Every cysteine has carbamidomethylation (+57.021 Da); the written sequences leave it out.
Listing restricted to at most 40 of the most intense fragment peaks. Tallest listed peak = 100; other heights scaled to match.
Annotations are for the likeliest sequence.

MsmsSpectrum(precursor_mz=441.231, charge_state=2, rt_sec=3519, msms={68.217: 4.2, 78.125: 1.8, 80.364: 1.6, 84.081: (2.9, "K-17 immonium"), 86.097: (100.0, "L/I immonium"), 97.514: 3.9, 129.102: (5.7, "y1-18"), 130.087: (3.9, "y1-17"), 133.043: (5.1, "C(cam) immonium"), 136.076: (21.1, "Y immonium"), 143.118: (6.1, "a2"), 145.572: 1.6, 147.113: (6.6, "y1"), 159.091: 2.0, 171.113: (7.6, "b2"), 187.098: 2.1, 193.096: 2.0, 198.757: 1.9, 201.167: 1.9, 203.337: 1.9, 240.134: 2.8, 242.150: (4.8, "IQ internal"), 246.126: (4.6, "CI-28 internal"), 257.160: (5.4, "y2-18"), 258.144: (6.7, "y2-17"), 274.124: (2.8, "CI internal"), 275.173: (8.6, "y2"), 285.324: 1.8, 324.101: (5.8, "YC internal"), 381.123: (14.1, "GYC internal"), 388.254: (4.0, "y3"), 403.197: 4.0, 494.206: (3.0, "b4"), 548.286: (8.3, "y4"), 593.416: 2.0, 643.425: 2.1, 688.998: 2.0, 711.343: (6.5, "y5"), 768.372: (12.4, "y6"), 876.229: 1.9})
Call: LGYCIQK
Assignment confidence: 99%
Could also be: n/a
Modified residues: only the fixed ones
Formula: C39H64N10O11S
Backbone bonds with an ion: 6 of 6
Measured neutral mass: 880.447 Da

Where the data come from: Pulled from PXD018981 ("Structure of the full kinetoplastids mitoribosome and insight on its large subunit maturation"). Species in the dataset: Leishmania tarentolae and Trypanosoma cruzi cruzi. Enzymatic digestion was performed using trypsin. Acquired on Q Exactive.